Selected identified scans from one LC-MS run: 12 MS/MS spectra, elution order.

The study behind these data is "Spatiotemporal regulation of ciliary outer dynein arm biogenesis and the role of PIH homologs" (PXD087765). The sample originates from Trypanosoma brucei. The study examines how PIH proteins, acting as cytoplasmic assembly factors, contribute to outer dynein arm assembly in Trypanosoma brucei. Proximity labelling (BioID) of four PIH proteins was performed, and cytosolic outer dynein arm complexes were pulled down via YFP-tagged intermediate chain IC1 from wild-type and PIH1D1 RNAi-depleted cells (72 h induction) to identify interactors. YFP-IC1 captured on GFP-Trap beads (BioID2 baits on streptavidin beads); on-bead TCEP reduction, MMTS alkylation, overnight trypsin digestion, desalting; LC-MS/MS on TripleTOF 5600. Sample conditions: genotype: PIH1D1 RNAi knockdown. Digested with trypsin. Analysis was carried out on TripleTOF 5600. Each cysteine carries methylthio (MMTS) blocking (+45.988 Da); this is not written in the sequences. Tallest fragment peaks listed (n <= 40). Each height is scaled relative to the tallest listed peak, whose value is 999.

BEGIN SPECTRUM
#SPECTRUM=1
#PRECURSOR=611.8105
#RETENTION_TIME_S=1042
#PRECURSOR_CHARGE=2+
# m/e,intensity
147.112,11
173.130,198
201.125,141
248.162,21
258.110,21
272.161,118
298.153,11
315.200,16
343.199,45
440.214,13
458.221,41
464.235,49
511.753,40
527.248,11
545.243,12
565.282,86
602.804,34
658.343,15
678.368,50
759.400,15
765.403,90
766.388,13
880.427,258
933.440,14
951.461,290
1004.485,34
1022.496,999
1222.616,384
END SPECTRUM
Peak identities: 147.112 -> y1; 173.130 -> a2; 201.125 -> b2; 248.162 -> y2; 258.110 -> int(AAD); 272.161 -> b3; 315.200 -> a4; 343.199 -> b4; 440.214 -> b5-H2O; 458.221 -> b5; 464.235 -> y4; 511.753 -> y10^2; 527.248 -> b6-H2O; 565.282 -> y5; 602.804 -> p-H2O^2; 658.343 -> b7; 678.368 -> y6; 759.400 -> b8; 765.403 -> y7; 880.427 -> y8; 933.440 -> y9-H2O; 951.461 -> y9; 1004.485 -> y10-H2O; 1022.496 -> y10; 1222.616 -> p
Top candidate: SIAADSLTSETK
Probability correct: 99%
Precursor error: -2.0 ppm
Residues the ladder does not order: S1-I2, S9-E10

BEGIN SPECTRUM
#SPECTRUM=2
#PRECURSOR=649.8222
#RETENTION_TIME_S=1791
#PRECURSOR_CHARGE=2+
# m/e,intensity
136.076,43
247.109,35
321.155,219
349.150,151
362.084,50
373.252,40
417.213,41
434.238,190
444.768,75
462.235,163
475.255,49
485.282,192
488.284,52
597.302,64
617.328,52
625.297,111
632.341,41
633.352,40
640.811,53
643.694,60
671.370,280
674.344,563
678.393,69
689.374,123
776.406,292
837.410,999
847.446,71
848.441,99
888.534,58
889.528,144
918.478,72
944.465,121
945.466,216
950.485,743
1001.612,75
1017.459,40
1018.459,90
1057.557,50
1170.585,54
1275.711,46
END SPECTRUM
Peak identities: 136.076 -> immonium Y; 321.155 -> a4; 349.150 -> b4; 373.252 -> y3; 434.238 -> a5; 462.235 -> b5; 488.284 -> y4; 597.302 -> a6; 617.328 -> y5; 625.297 -> b6; 640.811 -> p-H2O^2; 674.344 -> y6; 837.410 -> y7; 950.485 -> y8; 1170.585 -> y10
Top candidate: GAGYLYGEDVVR
Probability correct: 99%
Precursor error: -0.3 ppm
Residues the ladder does not order: G1-A2, G3-Y4, V10-R12

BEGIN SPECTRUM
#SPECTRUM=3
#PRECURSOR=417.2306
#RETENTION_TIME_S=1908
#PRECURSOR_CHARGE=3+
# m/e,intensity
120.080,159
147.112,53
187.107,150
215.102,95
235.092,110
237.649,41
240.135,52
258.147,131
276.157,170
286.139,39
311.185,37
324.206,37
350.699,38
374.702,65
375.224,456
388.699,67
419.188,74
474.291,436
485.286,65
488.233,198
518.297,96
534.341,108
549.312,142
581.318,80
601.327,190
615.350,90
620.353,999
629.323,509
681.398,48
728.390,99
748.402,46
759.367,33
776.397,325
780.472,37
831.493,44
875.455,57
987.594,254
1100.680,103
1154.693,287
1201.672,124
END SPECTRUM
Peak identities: 120.080 -> immonium F; 147.112 -> y1; 235.092 -> a2; 237.649 -> y4^2; 258.147 -> y2-H2O; 276.157 -> y2; 311.185 -> y5^2; 375.224 -> y3; 388.699 -> b6^2; 419.188 -> b3; 474.291 -> y4; 601.327 -> a5; 629.323 -> b5; 748.402 -> a6; 759.367 -> b6-NH3; 776.397 -> b6; 831.493 -> y7; 875.455 -> b7; 987.594 -> y8; 1100.680 -> y9
Top candidate: CLRPLFVVEK
Probability correct: 99%
Precursor error: -1.8 ppm
Residues the ladder does not order: P4-L5

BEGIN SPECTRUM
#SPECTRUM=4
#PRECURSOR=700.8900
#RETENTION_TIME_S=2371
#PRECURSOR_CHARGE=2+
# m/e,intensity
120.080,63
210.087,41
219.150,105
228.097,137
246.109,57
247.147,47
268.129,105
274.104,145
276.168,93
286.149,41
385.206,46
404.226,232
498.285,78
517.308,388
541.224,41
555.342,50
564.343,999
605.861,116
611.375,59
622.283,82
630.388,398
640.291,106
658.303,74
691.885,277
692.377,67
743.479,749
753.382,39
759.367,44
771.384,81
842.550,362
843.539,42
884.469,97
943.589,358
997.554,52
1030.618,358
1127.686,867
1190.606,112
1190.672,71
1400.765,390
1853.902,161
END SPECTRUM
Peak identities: 246.109 -> a3; 274.104 -> b3; 276.168 -> y2; 385.206 -> int(PSTV); 404.226 -> y3; 498.285 -> int(PSTVL); 517.308 -> y4; 541.224 -> b6-H2O; 555.342 -> y10-H2O^2; 564.343 -> y10^2; 605.861 -> y11-H2O^2; 611.375 -> int(PSTVLL); 630.388 -> y5; 640.291 -> b7-H2O; 658.303 -> b7; 691.885 -> p-H2O^2; 692.377 -> p-NH3^2; 743.479 -> y6; 753.382 -> b8-H2O; 771.384 -> b8; 842.550 -> y7; 884.469 -> b9; 943.589 -> y8; 997.554 -> b10; 1030.618 -> y9; 1127.686 -> y10; 1400.765 -> p
Top candidate: DGTPSTVLLLQTR
Probability correct: 99%
Precursor error: -1.2 ppm
Residues the ladder does not order: D1-T3, T12-R13

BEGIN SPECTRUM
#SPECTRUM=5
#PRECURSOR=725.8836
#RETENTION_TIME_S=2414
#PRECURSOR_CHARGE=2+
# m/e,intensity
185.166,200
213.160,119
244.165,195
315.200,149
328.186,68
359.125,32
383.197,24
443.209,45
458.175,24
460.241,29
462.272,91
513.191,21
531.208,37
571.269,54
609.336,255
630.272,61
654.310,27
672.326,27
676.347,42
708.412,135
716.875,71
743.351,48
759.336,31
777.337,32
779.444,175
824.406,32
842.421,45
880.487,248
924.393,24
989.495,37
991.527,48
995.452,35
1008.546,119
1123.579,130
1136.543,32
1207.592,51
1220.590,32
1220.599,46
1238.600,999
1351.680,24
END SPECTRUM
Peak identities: 185.166 -> a2; 213.160 -> b2; 244.165 -> y2; 315.200 -> y3; 328.186 -> b3; 443.209 -> b4; 462.272 -> y4; 571.269 -> b5; 609.336 -> y5; 654.310 -> b6-H2O; 672.326 -> b6; 676.347 -> y12^2; 708.412 -> y6; 716.875 -> p-H2O^2; 743.351 -> b7; 779.444 -> y7; 824.406 -> b8-H2O; 842.421 -> b8; 880.487 -> y8; 989.495 -> b9; 991.527 -> y9-NH3; 1008.546 -> y9; 1123.579 -> y10; 1136.543 -> b10; 1207.592 -> b11; 1220.590 -> y11-H2O; 1238.600 -> y11; 1351.680 -> y12
Top candidate: VIDDQTAVFFAPK
Probability correct: 99%
Precursor error: +1.6 ppm
Residues the ladder does not order: P12-K13

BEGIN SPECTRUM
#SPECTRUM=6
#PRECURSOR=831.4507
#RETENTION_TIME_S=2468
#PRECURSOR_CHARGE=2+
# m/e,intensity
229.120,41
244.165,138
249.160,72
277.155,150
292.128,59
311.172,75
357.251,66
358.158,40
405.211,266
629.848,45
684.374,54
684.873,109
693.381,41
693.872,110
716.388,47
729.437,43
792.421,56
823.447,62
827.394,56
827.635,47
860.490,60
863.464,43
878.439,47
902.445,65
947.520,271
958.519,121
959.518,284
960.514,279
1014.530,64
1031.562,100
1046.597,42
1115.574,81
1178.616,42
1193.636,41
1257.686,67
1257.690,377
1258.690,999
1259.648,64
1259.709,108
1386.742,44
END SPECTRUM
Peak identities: 244.165 -> y2; 249.160 -> a2; 277.155 -> b2; 311.172 -> int(PNV); 357.251 -> y3; 405.211 -> b3; 684.374 -> y13-H2O^2; 684.873 -> y13-NH3^2; 693.381 -> y13^2; 729.437 -> y7; 860.490 -> y8; 947.520 -> y9; 1046.597 -> y10; 1257.686 -> y12
Top candidate: LYQPNVSMSSVVLPK
Probability correct: 99%
Precursor error: +0.6 ppm
Residues the ladder does not order: L1-Y2, P4-N5, S9-V12, P14-K15

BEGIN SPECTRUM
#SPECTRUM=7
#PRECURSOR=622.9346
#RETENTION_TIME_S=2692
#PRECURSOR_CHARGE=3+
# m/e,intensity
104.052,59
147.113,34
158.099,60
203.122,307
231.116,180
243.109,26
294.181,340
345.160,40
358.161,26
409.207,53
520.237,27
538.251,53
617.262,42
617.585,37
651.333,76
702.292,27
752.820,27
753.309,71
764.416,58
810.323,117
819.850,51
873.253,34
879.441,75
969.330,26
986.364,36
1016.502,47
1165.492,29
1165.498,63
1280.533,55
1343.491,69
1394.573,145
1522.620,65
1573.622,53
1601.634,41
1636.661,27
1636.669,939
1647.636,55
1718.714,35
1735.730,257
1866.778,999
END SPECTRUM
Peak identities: 104.052 -> immonium M; 147.113 -> y1; 203.122 -> a2; 231.116 -> b2; 243.109 -> int(NQ); 294.181 -> y2; 345.160 -> b3; 358.161 -> int(IED); 409.207 -> y3; 520.237 -> y4-H2O; 538.251 -> y4; 617.262 -> p-NH3^3; 651.333 -> y5; 702.292 -> b6; 752.820 -> y12-H2O^2; 753.309 -> y12-NH3^2; 764.416 -> y6; 810.323 -> y13-NH3^2; 879.441 -> y7; 1016.502 -> y8; 1165.498 -> y9; 1280.533 -> y10; 1394.573 -> y11; 1522.620 -> y12; 1573.622 -> b13; 1636.669 -> y13; 1718.714 -> y14-NH3; 1735.730 -> y14; 1866.778 -> p
Top candidate: MVNQNDCHDIIEDFK
Probability correct: 99%
Precursor error: +3.9 ppm
Residues the ladder does not order: none

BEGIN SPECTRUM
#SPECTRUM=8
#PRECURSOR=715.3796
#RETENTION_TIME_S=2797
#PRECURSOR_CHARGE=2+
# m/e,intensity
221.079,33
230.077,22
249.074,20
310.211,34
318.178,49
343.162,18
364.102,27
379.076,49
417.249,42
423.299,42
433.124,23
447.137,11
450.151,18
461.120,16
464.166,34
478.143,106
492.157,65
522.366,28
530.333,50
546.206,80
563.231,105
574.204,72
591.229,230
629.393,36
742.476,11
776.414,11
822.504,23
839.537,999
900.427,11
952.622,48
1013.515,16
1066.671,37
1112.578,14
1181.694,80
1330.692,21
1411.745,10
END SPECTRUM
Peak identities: 221.079 -> a2; 230.077 -> int(DN); 249.074 -> b2; 310.211 -> int(PIV); 318.178 -> y3; 343.162 -> int(DNI); 364.102 -> b3; 379.076 -> int(CDN); 417.249 -> y4; 423.299 -> int(IPIV); 450.151 -> a4; 461.120 -> b4-NH3; 478.143 -> b4; 492.157 -> int(CDNI); 522.366 -> int(PIVLV); 530.333 -> y5; 563.231 -> a5; 574.204 -> b5-NH3; 591.229 -> b5; 629.393 -> y6; 742.476 -> y7; 822.504 -> y8-NH3; 839.537 -> y8; 900.427 -> b8; 952.622 -> y9; 1013.515 -> b9; 1066.671 -> y10; 1112.578 -> b10; 1181.694 -> y11; 1330.692 -> y12
Top candidate: VCDNIPIVLVGNK
Probability correct: 99%
Precursor error: -1.6 ppm
Residues the ladder does not order: G11-K13

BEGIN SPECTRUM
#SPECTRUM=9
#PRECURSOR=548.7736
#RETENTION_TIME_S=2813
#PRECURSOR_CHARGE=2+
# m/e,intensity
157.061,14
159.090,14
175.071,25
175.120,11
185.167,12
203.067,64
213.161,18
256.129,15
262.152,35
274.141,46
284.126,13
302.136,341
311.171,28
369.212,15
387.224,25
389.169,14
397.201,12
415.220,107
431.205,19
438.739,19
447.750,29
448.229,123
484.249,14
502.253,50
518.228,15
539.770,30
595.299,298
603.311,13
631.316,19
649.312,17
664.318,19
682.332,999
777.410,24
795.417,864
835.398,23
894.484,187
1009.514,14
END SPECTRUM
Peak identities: 159.090 -> immonium W; 175.071 -> a2; 175.120 -> y1; 185.167 -> int(VL-CO); 203.067 -> b2; 213.161 -> int(VL); 262.152 -> y2; 274.141 -> a3; 284.126 -> b3-H2O; 302.136 -> b3; 387.224 -> a4; 415.220 -> b4; 431.205 -> y3-NH3; 438.739 -> y7-H2O^2; 447.750 -> y7^2; 448.229 -> y3; 484.249 -> b5-H2O; 502.253 -> b5; 539.770 -> p-H2O^2; 595.299 -> y4; 631.316 -> b6-H2O; 649.312 -> b6; 664.318 -> y5-H2O; 682.332 -> y5; 777.410 -> y6-H2O; 795.417 -> y6; 835.398 -> b7; 894.484 -> y7; 1009.514 -> y8
Top candidate: SDVLSFWSR
Probability correct: 99%
Precursor error: -2.1 ppm
Residues the ladder does not order: none

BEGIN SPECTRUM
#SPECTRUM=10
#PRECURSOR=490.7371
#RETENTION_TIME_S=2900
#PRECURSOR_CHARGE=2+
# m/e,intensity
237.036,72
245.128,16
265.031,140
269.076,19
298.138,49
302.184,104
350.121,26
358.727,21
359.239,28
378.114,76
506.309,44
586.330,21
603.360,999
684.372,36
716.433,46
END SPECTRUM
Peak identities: 237.036 -> a2; 245.128 -> int(PF); 265.031 -> b2; 302.184 -> y5^2; 350.121 -> a3; 358.727 -> y6^2; 359.239 -> y3; 378.114 -> b3; 506.309 -> y4; 586.330 -> y5-NH3; 603.360 -> y5
Top candidate: DCIPFLAR
Probability correct: 99%
Precursor error: -2.3 ppm
Residues the ladder does not order: D1-C2, L6-R8

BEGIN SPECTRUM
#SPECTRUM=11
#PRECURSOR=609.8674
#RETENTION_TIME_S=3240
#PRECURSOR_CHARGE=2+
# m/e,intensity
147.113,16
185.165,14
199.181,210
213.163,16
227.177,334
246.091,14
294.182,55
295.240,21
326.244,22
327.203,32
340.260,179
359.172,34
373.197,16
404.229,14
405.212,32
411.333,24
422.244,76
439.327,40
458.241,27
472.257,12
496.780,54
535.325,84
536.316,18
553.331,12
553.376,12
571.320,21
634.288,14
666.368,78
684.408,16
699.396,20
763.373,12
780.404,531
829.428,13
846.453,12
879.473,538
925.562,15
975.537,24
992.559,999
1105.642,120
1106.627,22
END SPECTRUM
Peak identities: 147.113 -> y1; 185.165 -> int(LV-CO); 199.181 -> a2; 213.163 -> int(LV); 227.177 -> b2; 246.091 -> int(NM); 294.182 -> y2; 326.244 -> int(LLV); 327.203 -> int(LVN); 340.260 -> b3; 359.172 -> int(NML); 373.197 -> int(MLQ); 404.229 -> y3-H2O; 405.212 -> y3-NH3; 411.333 -> a4; 422.244 -> y3; 439.327 -> b4; 458.241 -> int(LVNM); 496.780 -> y8^2; 535.325 -> y4; 553.331 -> y9^2; 553.376 -> b5; 666.368 -> y5; 684.408 -> b6; 763.373 -> y6-NH3; 780.404 -> y6; 879.473 -> y7; 925.562 -> b8; 975.537 -> y8-NH3; 992.559 -> y8; 1105.642 -> y9; 1106.627 -> y9 iso1
Top candidate: ILLVNMLQFK
Probability correct: 99%
Precursor error: -0.3 ppm
Residues the ladder does not order: none

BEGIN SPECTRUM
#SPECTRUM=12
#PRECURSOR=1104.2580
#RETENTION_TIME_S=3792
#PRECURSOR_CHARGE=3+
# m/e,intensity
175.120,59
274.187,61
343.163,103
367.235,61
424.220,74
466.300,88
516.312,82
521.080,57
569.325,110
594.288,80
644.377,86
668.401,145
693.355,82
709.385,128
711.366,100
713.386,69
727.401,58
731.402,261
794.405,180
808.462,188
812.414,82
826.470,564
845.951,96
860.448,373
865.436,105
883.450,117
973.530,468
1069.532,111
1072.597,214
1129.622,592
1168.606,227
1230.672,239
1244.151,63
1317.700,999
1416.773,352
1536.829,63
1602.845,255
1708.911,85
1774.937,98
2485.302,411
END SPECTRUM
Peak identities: 175.120 -> y1; 274.187 -> y2; 343.163 -> int(VQD); 424.220 -> int(PPTQ); 516.312 -> y4; 569.325 -> b5; 644.377 -> y5; 668.401 -> b6; 713.386 -> y6-H2O; 731.402 -> y6; 808.462 -> b8-H2O; 826.470 -> b8; 860.448 -> y7; 973.530 -> y8; 1072.597 -> y9; 1129.622 -> y10; 1230.672 -> y11; 1317.700 -> y12; 1416.773 -> y13; 1536.829 -> b15; 1602.845 -> y14; 1708.911 -> b17; 1774.937 -> y16; 2485.302 -> y23
Top candidate: LLVQDVSAPPTQSTVTAWVSTGVIESQELVR
Probability correct: 99%
Precursor error: +2.0 ppm
Residues the ladder does not order: L1-D5, S7-A8, P9-V15, T16-A17, E28-L29